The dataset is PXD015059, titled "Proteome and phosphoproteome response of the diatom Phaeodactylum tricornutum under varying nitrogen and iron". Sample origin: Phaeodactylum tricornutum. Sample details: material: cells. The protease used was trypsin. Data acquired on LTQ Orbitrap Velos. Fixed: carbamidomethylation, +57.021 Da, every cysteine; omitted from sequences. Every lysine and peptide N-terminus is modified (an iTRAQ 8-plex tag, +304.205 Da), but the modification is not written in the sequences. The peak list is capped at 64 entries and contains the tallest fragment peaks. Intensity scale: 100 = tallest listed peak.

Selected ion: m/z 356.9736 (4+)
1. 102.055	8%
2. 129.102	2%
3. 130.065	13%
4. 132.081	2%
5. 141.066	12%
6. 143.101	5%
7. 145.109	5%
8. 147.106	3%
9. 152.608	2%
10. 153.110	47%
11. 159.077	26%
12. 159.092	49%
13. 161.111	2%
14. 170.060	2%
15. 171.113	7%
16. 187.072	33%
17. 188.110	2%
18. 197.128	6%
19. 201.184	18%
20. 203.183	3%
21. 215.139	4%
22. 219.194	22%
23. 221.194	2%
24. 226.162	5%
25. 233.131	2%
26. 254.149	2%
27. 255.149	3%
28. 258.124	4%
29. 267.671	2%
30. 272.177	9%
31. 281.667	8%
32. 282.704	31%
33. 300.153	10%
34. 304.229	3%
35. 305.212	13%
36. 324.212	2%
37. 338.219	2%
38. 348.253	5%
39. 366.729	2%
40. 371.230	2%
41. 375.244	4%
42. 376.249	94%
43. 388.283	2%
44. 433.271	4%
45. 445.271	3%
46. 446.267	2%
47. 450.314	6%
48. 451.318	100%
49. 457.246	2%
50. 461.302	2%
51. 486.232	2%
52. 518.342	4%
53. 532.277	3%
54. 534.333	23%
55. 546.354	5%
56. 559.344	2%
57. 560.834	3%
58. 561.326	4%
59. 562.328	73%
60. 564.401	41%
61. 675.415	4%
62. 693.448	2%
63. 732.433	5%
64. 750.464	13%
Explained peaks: 451.318 [y1+ +K], 226.162 [y1++], 564.401 [y2+ +L], 282.704 [y2++], 693.448 [y3+ +Q(deam)], 750.464 [y4+ +G], 376.249 [b1+ +A], 562.328 [b2+ +W], 675.415 [b3+ +I], 732.433 [b4+ +G], 348.253 [a1+], 534.333 [a2+], 159.077 [int GQ(deam)-CO], 171.113 [int IG], 187.072 [int GQ(deam)], 300.153 [int IGQ(deam)], 486.232 [int WIGQ(deam)], 159.092 [imm(W)], 305.212 [cleaved tag]
Interpretation: AWIGQ(deam)LK
Posterior probability: 90%
Other possibilities: AWIGQLK with an M+1 precursor (prob. 5%)
Mods: deamidation on Q5; Formula: C53[13C]14H109N15[15N]2O16; Precursor mass error: +0.3 ppm; Matched intensity: 68%; Bond coverage: 6 of 6; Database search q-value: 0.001; Protein's organism: Phaeodactylum tricornutum; Neutral mass: 1423.865 Da; Stretches of unproven order: none